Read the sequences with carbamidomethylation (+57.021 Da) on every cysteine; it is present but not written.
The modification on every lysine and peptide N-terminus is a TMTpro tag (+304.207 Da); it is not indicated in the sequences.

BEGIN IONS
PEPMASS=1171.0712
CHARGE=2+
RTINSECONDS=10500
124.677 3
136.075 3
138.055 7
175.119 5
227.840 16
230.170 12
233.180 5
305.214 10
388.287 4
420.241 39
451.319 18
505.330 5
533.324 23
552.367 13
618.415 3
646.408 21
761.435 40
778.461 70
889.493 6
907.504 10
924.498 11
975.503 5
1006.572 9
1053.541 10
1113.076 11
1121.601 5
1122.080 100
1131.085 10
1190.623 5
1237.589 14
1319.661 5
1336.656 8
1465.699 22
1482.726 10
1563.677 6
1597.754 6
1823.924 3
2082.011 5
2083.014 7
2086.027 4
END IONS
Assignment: DIIDYES(+79.97)DVEPETK, probability 99%
Formula: C87[13C]14H160N17[15N]4O39P | Monoisotopic mass: 2340.1271 Da | Error: +0.3 ppm | Explained intensity: 84% | Bond coverage: 12 of 13 | Protein's organism: Homo sapiens | Neutral mass: 2340.128 Da | Residues the ladder does not order: P11-E12
Explained peaks: {"451.319": "y1", "552.367": "y2", "778.461": "y4", "907.504": "y5", "1006.572": "y6", "1121.601": "y7", "420.241": "b1", "533.324": "b2", "646.408": "b3", "761.435": "b4", "924.498": "b5", "1053.541": "b6", "1563.677": "b10", "889.493": "y5-H2O", "1190.623": "y8-H3PO4", "1319.661": "y9-H3PO4", "1482.726": "y10-H3PO4", "1597.754": "y11-H3PO4", "1823.924": "y13-H3PO4", "1237.589": "b8-H3PO4", "1336.656": "b9-H3PO4", "1465.699": "b10-H3PO4", "505.330": "a2", "618.415": "a3", "1122.080": "prec-H3PO4++", "136.075": "imm(Y)", "305.214": "whole tag"}

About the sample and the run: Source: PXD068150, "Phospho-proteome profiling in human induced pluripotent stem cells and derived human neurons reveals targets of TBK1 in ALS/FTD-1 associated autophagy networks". Derived from Homo sapiens. Recorded for this sample: method: TMTpro 18-plex, Orbitrap HCD MS2. Protease used: trypsin. The method of fragmentation was HCD.